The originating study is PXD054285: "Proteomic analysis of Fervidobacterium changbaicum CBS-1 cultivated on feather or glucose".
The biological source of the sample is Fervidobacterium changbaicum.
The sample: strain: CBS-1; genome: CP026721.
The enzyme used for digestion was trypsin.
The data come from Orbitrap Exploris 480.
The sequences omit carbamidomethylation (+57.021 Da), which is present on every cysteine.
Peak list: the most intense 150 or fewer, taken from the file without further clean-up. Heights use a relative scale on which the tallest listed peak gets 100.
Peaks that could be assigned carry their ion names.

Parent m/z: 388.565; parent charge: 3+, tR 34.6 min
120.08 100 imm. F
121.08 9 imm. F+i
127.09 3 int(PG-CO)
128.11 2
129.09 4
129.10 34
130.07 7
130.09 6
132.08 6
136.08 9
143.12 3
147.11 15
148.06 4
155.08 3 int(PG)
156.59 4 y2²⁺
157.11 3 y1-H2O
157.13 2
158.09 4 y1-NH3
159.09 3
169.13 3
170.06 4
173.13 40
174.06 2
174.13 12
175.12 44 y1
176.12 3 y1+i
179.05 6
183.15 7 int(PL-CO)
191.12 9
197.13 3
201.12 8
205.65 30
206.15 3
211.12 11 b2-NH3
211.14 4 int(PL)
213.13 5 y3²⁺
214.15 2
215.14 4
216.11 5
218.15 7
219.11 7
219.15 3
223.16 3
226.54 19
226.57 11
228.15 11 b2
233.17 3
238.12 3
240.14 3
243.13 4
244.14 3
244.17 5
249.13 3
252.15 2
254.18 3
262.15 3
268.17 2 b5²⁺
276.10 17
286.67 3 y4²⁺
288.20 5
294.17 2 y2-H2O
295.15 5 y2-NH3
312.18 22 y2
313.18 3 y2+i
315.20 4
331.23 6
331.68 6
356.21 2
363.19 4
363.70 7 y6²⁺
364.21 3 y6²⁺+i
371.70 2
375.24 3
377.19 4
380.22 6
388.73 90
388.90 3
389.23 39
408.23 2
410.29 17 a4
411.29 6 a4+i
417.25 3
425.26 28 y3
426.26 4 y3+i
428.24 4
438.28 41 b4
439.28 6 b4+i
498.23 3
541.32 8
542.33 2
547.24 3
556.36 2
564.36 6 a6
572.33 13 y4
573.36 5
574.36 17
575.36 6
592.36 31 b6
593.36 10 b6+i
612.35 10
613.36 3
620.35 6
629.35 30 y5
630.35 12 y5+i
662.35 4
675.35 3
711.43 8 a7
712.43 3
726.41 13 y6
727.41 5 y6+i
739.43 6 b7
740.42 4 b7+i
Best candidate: ARPLPGFLHR (prob. 0.99)
Mods: none
Formula: C54H86N18O11
Calculated mass: 1162.6723 Da
From protein: NADH-quinone oxidoreductase subunit NuoD (CBS1_07680, A0ABX5QT15)
Residues: 33-42
Observed mass: 1162.673 Da
Order not shown by the fragments: A1-R2, P3-L4